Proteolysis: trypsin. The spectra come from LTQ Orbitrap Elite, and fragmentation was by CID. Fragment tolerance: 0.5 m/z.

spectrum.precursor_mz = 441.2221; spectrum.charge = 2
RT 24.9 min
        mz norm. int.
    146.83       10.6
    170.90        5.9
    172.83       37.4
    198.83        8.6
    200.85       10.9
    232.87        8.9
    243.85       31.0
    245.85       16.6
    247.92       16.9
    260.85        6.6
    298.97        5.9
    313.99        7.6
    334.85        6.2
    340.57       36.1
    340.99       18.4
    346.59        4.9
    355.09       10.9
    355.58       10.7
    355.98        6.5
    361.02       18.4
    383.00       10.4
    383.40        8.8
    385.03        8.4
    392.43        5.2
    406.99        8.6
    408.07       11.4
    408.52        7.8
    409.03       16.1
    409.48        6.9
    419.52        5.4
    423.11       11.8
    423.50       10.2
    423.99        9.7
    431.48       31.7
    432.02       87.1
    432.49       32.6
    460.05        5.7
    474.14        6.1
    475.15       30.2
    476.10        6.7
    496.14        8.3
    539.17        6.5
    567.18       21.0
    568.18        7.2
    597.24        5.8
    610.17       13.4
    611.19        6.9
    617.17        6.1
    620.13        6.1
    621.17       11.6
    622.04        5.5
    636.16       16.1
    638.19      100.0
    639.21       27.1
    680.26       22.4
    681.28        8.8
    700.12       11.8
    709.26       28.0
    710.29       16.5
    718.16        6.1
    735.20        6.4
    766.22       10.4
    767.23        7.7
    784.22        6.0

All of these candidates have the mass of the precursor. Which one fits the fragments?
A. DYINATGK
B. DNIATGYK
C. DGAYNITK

Answer: C (DGAYNITK). Matched b and y fragment ions: 6 for A, 5 for B and 13 for C.

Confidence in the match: 99%
Peak labels:
ion	m/z
y1+	146.83
y2+	247.92
y3+	361.02
y4+	475.15
y5+	638.19
y6+	709.26
y6++	355.09
y7+	766.22
b2+	172.83
b3+	243.85
b4+	406.99
b7+	735.20
y5-H2O+	620.13
y5-NH3+	621.17
b6-NH3+	617.17
b7-NH3+	718.16
parent-H2O++	432.02
y4+ M+1	476.10
y5-NH3+ M+1	622.04
y5+ M+1	639.21
y6+ M+1	710.29